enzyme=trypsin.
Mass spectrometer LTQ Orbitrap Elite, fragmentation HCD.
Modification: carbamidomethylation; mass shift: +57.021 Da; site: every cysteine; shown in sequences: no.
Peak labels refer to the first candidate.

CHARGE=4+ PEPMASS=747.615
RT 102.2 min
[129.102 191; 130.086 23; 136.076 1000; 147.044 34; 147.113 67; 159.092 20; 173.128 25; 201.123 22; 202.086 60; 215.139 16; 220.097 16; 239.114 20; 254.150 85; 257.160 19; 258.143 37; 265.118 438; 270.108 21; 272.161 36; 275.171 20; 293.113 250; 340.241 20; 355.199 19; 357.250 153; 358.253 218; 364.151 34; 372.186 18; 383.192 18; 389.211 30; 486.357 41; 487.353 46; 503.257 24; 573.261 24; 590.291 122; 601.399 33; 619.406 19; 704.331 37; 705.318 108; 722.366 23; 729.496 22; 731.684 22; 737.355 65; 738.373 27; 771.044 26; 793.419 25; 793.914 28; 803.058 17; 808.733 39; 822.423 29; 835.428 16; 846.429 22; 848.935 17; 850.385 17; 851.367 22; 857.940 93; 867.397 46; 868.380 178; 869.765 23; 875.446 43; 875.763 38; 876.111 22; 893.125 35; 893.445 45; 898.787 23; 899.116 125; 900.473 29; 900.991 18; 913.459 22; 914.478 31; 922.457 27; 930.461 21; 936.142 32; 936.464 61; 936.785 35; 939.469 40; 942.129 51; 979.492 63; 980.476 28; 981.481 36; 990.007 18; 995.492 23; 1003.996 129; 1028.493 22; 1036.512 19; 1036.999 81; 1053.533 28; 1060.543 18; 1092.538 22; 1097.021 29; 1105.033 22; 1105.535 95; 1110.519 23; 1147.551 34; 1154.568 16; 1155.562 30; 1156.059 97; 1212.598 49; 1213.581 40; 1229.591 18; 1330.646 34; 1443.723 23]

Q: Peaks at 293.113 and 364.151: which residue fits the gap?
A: Peak-to-peak difference 71.038; matches alanine (A), residue mass 71.037.

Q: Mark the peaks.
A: 147.113: y1 +K, 275.171: y2 +Q, 389.211: y3 +N, 503.257: y4 +N, 590.291: y5 +S, 705.318: y6 +N(+0.98), 868.380: y7 +Y, 1110.519: y9 +EI, 979.492: y16^2, 1036.999: y17^2 +D, 1105.535: y18^2 +H, 737.355: y18^3, 1156.059: y19^2 +T, 771.044: y19^3, 1212.598: y20^2 +L, 808.733: y20^3, 846.429: y21^3 +I, 899.116: y23^3 +AS, 942.129: y24^3 +E, 293.113: b2 +YE, 364.151: b3 +A, 875.446: b15^2, 939.469: b16^2 +Q, 1003.996: b17^2 +E, 1060.543: b18^2 +I, 129.102: y1-H2O, 130.086: y1-NH3, 257.160: y2-H2O, 258.143: y2-NH3, 372.186: y3-NH3, 573.261: y5-NH3, 1028.493: y17-NH3^2, 1097.021: y18-NH3^2, 1147.551: y19-NH3^2, 930.461: b16-H2O^2, 995.492: b17-NH3^2, 265.118: a2, 173.128: SI-CO internal, 201.123: SI internal, 215.139: LT internal, 239.114: TH internal, 254.150: ASI-H2O internal, 272.161: ASI internal, 136.076: immonium Y

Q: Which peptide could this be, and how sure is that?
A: YEASILTHDSSIRYLQEIYN(+0.98)SNNQK (98%)